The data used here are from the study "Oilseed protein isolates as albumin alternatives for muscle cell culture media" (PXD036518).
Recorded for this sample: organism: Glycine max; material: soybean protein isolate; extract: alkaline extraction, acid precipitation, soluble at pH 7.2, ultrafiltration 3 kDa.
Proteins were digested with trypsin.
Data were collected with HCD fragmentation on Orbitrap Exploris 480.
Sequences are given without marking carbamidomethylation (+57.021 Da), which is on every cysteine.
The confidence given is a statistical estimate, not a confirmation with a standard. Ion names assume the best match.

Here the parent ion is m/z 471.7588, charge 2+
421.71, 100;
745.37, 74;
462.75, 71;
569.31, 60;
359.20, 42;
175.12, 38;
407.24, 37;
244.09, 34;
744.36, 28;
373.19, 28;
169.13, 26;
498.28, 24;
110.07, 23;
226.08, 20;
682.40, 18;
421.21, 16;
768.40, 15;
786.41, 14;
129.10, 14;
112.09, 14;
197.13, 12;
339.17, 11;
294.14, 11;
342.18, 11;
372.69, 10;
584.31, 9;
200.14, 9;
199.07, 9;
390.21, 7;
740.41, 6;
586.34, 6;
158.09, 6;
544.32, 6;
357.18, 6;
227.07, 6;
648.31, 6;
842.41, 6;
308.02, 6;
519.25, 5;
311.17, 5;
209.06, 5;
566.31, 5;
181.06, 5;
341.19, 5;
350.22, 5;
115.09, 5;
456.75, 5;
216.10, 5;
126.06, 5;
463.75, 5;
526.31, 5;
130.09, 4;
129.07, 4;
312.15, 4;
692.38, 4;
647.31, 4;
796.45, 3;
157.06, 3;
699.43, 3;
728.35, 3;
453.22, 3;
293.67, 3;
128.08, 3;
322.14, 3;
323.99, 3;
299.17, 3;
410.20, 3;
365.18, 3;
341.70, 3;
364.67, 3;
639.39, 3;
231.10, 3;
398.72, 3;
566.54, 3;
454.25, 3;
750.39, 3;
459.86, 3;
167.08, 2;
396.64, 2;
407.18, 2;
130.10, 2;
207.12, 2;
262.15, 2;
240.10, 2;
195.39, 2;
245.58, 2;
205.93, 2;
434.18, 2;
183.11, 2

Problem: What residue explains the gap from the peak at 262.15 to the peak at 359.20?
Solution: The match is proline (P): gap 97.05, residue mass 97.05.

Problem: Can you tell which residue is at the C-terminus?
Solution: R = arginine.

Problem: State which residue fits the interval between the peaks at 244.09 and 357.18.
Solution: A difference of 113.09 is observed; it matches leucine or isoleucine (L/I), residue mass 113.08.

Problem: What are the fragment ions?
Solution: [(462.75, "parent-H2O 2+"), (569.31, "y5-NH3"), (359.20, "y3"), (175.12, "y1"), (407.24, "y7 2+"), (244.09, "b2"), (498.28, "y4-NH3"), (226.08, "b2-H2O"), (682.40, "y6-NH3"), (768.40, "b7"), (112.09, "immonium R-NH3"), (339.17, "b3-H2O"), (342.18, "y3-NH3"), (584.31, "b5"), (740.41, "a7"), (586.34, "y5"), (158.09, "y1-NH3"), (357.18, "b3"), (227.07, "b2-NH3"), (566.31, "b5-H2O"), (341.19, "y3-H2O"), (350.22, "y6 2+"), (216.10, "a2"), (796.45, "y7-NH3"), (699.43, "y6"), (293.67, "y5 2+"), (299.17, "int(NIA)"), (410.20, "b4-H2O"), (341.70, "y6-NH3 2+"), (398.72, "y7-NH3 2+"), (750.39, "b7-H2O"), (262.15, "y2")]

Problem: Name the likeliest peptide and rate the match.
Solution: ENIARPSR
Confidence in the match: confident